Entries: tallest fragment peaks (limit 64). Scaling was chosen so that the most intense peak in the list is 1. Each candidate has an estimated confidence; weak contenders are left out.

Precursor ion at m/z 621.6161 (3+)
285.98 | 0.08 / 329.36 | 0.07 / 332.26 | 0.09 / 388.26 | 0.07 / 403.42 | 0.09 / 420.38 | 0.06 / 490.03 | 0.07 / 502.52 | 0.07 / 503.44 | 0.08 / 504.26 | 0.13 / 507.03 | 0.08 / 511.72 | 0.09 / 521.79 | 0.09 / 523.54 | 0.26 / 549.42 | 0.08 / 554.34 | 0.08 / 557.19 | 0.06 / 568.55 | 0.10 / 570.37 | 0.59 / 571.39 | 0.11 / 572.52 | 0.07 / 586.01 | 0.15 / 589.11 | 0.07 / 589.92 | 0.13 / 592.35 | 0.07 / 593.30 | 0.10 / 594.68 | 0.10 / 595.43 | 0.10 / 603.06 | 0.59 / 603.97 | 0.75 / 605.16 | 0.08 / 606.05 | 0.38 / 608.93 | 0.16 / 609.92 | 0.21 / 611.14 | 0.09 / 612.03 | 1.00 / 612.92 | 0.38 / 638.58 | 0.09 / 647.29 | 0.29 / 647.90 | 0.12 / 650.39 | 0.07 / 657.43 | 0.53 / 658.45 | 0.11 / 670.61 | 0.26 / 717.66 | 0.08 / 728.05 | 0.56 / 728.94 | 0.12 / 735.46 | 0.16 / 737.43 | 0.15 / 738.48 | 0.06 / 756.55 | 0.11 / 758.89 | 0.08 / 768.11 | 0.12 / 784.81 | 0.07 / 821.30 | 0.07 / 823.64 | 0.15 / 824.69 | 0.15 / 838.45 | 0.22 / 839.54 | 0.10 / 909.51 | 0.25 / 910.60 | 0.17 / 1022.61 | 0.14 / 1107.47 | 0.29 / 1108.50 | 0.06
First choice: AQENYEGGEEVSPPQTK
Posterior probability: 90%
Monoisotopic mass: 1861.8330 Da | Intensity explained: 29%
Fragment assignments: 490.03 b9²⁺; 554.34 b10²⁺; 570.37 y5; 571.39 y5 iso1; 603.97 b11²⁺; 647.29 b12²⁺; 657.43 y6; 658.45 y6 iso1; 735.46 b14-H2O²⁺ or b6; 756.55 y7; 758.89 y14-H2O²⁺; 768.11 y14²⁺; 1107.47 b10; 1108.50 b10 iso1

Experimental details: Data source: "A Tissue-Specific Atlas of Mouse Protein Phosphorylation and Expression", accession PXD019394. Sample origin: Mus musculus. Sample conditions: run type: fraction series; material: brain; extract: whole proteome, in-gel tryptic digest; fraction: 2. Digested with trypsin. Tandem mass spectra were obtained on LTQ Orbitrap by means of CID fragmentation. MS2 resolution: low (0.5 m/z tolerance).